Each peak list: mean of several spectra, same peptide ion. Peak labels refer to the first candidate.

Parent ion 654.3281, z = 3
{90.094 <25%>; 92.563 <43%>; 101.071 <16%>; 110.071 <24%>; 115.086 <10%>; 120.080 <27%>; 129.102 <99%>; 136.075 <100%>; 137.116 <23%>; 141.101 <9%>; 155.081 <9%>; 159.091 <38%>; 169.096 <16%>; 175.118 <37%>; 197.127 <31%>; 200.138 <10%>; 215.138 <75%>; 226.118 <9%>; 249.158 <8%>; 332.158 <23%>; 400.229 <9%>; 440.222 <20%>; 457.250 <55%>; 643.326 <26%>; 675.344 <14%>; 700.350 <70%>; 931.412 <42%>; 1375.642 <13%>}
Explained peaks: imm(Q) (101.071), imm(Y) (136.075), PA-CO internal (141.101), GP internal (155.081), imm(W) (159.091), PA internal (169.096), y_1 (175.118), AK internal (200.138), a_2 (215.138), PQ internal (226.118), PAY internal (332.158), y_3 (400.229), y_4 (457.250), y_5 (643.326), y_6 (700.350), y_8 (931.412), y_12 (1375.642)
Likeliest peptide: EIGSAKPAYICQGWGPQR, 0.90
Modified residues: none
Matched intensity: 63%
Protein match: Probable dimethyl sulfoxide reductase chain YnfF (ynfF, P77783)
Residues: 362-379

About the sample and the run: This one is from Escherichia coli. Fragmentation = HCD.